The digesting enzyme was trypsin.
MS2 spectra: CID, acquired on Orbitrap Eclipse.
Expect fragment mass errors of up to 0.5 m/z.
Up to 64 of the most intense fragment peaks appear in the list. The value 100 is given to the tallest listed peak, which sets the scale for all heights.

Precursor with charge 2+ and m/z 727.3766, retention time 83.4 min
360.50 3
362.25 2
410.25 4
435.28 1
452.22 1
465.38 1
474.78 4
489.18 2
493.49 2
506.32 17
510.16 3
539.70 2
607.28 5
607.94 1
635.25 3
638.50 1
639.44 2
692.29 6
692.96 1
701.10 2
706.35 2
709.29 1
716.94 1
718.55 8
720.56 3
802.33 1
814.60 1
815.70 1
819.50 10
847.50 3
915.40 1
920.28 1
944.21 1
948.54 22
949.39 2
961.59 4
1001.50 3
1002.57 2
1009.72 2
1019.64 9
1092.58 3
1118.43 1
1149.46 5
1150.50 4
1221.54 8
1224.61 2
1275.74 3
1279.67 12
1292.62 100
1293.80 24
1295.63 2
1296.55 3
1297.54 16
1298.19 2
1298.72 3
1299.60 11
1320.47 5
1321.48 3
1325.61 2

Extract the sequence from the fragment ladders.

Neutral precursor mass: 1452.739 Da, from m/z 727.3766 at charge 2+.

In the y series, reading runs from the C-terminus and begins at water plus a proton (19.018):
y 435.28: +416.26 = a gap, not read here
y 506.32: +71.04 = A
y 635.25: +128.93 = E
y 847.50: +212.25 = possibly D + P, or L/I + V (order not shown)
y 961.59: +114.09 = N
y 1092.58: +130.99 = M
Gap from the last y ion to MH+: 361.17 = G with the terminal +304.21

The b-ion series, read from the N-terminus, with a start of 1.007 (one proton):
b 607.28: +606.27 = a gap, not read here
b 720.56: +113.28 = L/I
b 819.50: +98.94 = V
b 948.54: +129.04 = E
b 1019.64: +71.10 = A
b 1279.67: +260.03 = possibly E + M, or F + L/I, or L/I + M(+15.99), or P + Y (order not shown)
(MH+ - H2O) less the final b ion: 156.07 = R

Together the steps give (+304.21)-GMNLVEA[260.03]R, with each open stretch written as its mass. L is written for L/I.

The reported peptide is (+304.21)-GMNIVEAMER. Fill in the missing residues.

- ME: calculated 260.083, observed 260.03
The whole peptide comes to 1452.739 Da, against 1452.739 measured.

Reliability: 99%
Fragment matches: {"b_6": 948.54, "y_4": 506.32, "b_9": 1279.67, "b_5": 819.50, "b_7": 1019.64, "prec-18^2+": 718.55, "b_3": 607.28, "y_8": 961.59, "y_9": 1092.58, "b_4": 720.56, "y_5": 635.25, "y_7": 847.50, "b_7-18": 1001.50, "y_4-17": 489.18, "b_6 13C": 949.39, "y_3": 435.28}